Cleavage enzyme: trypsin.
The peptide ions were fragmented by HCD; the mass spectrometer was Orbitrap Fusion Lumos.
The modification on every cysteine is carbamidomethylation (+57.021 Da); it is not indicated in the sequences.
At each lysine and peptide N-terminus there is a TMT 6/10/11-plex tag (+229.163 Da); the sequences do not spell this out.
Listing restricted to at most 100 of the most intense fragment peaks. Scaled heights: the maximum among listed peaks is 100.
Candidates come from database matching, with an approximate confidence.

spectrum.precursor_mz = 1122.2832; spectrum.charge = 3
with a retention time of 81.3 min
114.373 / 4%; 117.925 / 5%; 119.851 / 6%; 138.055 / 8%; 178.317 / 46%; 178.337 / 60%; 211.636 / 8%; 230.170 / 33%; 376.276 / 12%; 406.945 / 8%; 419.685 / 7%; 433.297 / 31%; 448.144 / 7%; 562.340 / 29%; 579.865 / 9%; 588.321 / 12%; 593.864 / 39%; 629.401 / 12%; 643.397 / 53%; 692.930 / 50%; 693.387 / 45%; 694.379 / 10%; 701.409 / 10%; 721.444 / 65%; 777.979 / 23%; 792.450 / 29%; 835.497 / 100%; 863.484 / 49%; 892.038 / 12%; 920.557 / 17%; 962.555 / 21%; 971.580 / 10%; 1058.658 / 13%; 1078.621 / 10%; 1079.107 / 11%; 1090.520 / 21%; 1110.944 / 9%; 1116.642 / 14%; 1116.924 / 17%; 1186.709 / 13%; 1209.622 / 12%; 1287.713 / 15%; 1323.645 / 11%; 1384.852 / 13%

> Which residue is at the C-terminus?
K = lysine.

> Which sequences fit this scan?
ASEAIKGAVVGIDLGTTNSCVAVMEGK
Conf.: high, 99%

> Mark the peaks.
230.17 tag ion, 376.28 y1, 433.30 y2, 562.34 y3, 588.32 b4, 593.86 b8++, 643.40 b9++, 692.93 b10++, 693.39 y4, 701.41 b5, 721.44 b11++, 777.98 b12++, 792.45 y5, 835.50 b13++, 863.48 y6, 892.04 b14++, 920.56 b15++, 962.56 y7, 1058.66 b6, 1078.62 b18++, 1186.71 b8, 1209.62 y9, 1323.65 y10, 1384.85 b10

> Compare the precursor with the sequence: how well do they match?
With a calculated m/z of 1122.2856, the error comes to -2.2 ppm.

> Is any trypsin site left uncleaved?
The enzyme failed to cut after K6, giving a count of 1.